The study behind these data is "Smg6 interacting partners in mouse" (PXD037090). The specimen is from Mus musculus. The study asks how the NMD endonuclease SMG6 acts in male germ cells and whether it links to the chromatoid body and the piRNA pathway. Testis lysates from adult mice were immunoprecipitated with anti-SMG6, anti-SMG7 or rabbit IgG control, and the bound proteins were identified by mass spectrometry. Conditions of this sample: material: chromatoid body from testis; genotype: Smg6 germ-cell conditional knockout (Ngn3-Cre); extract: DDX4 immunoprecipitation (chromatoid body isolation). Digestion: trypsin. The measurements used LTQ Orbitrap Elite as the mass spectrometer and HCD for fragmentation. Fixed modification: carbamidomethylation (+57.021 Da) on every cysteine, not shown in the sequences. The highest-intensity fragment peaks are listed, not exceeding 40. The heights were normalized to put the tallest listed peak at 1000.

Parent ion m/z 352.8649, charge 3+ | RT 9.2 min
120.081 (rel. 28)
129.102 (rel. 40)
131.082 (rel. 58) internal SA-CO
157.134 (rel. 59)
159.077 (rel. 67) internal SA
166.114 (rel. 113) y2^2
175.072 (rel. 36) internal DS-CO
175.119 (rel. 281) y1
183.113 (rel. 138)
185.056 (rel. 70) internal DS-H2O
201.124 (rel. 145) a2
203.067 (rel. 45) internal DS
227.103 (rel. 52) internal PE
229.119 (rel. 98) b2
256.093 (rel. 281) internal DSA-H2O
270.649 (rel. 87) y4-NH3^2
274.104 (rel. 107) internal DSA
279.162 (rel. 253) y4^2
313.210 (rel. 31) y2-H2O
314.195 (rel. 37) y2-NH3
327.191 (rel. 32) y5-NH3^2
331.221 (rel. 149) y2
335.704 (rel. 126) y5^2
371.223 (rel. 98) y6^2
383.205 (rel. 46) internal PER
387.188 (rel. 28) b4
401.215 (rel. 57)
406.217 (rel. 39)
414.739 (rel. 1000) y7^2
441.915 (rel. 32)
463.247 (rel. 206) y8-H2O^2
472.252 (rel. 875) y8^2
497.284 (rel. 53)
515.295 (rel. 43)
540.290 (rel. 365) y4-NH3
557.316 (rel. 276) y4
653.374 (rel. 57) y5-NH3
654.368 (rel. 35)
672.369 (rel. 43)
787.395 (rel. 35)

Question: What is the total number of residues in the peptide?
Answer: Residue count: 9.

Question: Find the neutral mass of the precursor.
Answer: Using (m/z − 1.00728) × 3, the mass is 1055.573 Da.

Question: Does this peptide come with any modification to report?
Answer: No, none.

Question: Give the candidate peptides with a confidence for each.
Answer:
1. LDSALPERR, 99%

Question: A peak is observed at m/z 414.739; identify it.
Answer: The ion at m/z 414.739 is y7^2, corresponding to the last 7 residues (SALPERR), charge 2+.